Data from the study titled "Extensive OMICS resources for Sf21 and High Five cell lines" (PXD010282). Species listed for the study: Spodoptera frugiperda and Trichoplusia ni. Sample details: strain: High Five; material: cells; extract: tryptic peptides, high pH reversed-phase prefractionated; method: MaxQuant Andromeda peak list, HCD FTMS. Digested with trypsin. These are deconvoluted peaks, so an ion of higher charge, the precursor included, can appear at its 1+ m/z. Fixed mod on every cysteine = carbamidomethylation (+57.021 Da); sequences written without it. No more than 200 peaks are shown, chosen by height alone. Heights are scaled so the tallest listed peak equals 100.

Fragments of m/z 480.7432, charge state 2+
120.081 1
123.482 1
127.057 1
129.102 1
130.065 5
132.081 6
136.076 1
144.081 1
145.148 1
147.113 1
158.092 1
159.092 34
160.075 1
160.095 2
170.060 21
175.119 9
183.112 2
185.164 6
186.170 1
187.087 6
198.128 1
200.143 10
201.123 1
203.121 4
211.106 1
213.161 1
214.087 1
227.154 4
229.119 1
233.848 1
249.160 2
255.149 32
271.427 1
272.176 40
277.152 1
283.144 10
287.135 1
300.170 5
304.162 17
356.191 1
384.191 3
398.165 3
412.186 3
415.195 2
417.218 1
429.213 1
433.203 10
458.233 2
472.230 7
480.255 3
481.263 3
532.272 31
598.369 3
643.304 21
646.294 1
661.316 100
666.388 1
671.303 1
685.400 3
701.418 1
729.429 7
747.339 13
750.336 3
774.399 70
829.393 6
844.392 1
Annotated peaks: y1 at 175.119 | y2 at 304.162 | y3 at 433.203 | y4 at 532.272 | y5 at 661.316 | y6 at 774.399 | b2 at 300.170 | b3 at 429.213 | y1-NH3 at 158.092 | y2-NH3 at 287.135 | y3-H2O at 415.195 | y5-H2O at 643.304 | a2 at 272.176 | precursor-NH3^2 at 472.230 | int EV-CO at 201.123 | int EV-H2O at 211.106 | int EV at 229.119 | Imm-W at 159.092 | Imm-W M+1 at 160.095
Peptide matches: {"WLEVEER": "65%", "WIEVEER": "35%"}
Neutral mass: 959.472 Da